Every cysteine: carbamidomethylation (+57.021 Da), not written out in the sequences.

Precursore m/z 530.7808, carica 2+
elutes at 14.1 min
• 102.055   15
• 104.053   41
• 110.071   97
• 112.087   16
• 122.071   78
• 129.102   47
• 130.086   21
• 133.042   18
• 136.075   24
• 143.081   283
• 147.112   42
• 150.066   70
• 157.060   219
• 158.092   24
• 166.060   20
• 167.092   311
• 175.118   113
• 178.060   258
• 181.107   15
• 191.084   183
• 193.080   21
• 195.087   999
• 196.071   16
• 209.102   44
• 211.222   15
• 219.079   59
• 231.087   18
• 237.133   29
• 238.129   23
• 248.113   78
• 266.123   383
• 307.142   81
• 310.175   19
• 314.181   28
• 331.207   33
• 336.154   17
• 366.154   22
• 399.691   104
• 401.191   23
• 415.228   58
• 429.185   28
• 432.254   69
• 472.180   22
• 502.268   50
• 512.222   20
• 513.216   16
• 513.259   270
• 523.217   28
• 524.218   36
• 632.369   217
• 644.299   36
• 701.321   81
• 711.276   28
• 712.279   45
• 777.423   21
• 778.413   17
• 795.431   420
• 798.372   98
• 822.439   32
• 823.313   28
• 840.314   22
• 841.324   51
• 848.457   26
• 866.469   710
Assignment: GHAYTVTGVR
ID confidence: 99%
Calculated mass: 1059.5461 Da; Backbone bonds with an ion: 7 of 9; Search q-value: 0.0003; Protein match: Calpain-B-like isoform X1 (LOC116292719, A0A6P8HTG6); Position in protein: 229-238
Fragment annotation: 175.118 is y1 +R, 331.207 is y3 +GV, 432.254 is y4 +T, 632.369 is y6 +TV, 795.431 is y7 +Y, 866.469 is y8 +A, 502.268 is y9^2 +H, 195.087 is b2 +GH, 266.123 is b3 +A, 429.185 is b4 +Y, 158.092 is y1-NH3, 314.181 is y3-NH3, 415.228 is y4-NH3, 777.423 is y7-H2O, 778.413 is y7-NH3, 848.457 is y8-H2O, 248.113 is b3-H2O, 512.222 is b5-H2O, 167.092 is a2, 238.129 is a3, 401.191 is a4, 181.107 is HA-CO internal, 209.102 is HA internal, 336.154 is AYT internal, 110.071 is imm. H, 112.087 is imm. R-NH3, 136.075 is imm. Y

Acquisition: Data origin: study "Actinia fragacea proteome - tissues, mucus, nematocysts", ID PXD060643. Taxonomy: Actinia fragacea. Protein digestion was performed with trypsin. Spectra were acquired on Q Exactive HF.